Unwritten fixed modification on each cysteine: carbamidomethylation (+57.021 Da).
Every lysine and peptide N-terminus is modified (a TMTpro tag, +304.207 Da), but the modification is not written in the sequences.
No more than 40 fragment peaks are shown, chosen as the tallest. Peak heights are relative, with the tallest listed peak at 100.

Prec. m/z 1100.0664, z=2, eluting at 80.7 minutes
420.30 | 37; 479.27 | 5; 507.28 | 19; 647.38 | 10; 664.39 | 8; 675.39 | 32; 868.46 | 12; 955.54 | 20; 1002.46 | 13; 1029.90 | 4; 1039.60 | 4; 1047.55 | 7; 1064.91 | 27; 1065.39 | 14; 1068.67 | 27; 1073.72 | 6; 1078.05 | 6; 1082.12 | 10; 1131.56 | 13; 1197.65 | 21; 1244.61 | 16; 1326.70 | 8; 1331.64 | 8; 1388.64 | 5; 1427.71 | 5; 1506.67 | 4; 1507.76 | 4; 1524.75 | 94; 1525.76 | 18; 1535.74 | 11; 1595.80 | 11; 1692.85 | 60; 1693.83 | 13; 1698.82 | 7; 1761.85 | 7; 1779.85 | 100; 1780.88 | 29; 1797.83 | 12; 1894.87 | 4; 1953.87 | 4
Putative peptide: DSPAPTEELSGFYVGVAR
Confidence in the match: high, 99%
Modifications: only the fixed ones
Formula: C92[13C]7H152N22[15N]2O32
Calculated monoisotopic mass: 2198.1180 Da
Intensity explained: 88%
From protein: SAM-dependent methyltransferase (KY5_0678, A0A291Q2J1)
Residues: 242-259
Protein's organism: Streptomyces formicae
Order taken from the database: G15-V16, A17-R18
Peak labels: y17 (1779.85); y14 (1524.75); y16 (1692.85); b1 (420.30); b4 (675.39); y17 isotope (1780.88); y10 (1068.67); y11 (1197.65); y9 (955.54); b2 (507.28); y14 isotope (1525.76); b9 (1244.61); b8 (1131.56); y16 isotope (1693.83); b7 (1002.46); b14 (1797.83); y8 (868.46); b12 (1535.74); y15 (1595.80); a4 or y6-NH3 (647.38); y12 (1326.70); b10 (1331.64); y6 (664.39); b13 (1698.82); y17-H2O (1761.85); y13 (1427.71); b11 (1388.64); a2 (479.27); b16 (1953.87); y14-H2O (1506.67)

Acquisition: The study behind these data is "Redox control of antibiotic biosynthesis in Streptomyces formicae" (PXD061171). The material is from Streptomyces formicae. Sample details: material: whole-cell biomass; medium: SFM agar; time: 5 days growth. Proteins were proteolysed with trypsin. The instrument in this experiment was Orbitrap Eclipse; ions were fragmented by CID. Fragments were measured at unit resolution, so match them within 0.5 m/z.